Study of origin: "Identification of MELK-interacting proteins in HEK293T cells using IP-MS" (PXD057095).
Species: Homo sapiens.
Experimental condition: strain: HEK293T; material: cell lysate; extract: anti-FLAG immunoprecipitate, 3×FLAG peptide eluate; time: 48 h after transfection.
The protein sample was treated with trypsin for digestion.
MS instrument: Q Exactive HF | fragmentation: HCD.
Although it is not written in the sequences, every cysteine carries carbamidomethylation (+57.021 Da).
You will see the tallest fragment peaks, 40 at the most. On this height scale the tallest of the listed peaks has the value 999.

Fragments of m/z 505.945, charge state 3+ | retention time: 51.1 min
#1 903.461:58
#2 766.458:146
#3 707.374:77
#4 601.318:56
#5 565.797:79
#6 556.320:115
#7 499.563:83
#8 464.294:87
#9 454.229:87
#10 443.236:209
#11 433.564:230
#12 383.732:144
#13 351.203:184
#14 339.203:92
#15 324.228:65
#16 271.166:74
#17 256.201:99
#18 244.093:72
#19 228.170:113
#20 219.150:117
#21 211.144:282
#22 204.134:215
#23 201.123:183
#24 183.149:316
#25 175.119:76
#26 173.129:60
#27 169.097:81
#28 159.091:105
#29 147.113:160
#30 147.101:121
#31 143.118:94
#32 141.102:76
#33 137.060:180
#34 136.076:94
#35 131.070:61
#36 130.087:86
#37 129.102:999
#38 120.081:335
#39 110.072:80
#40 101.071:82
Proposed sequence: VKPLQDQNELFGK (0.99)
Formula: C68H110N18O21 | Calculated monoisotopic mass: 1514.8093 Da | Explained intensity: 46% | Taxon: Homo sapiens | Precursor neutral mass: 1514.813 Da
Fragment annotation: 129.102 = y1-H2O; 120.081 = F immonium; 211.144 = b2-NH3; 204.134 = y2; 351.203 = y3; 147.113 = y1; 228.170 = b2; 339.203 = internal PLQ; 454.229 = internal PLQD; 130.087 = y1-NH3; 101.071 = Q immonium; 707.374 = y6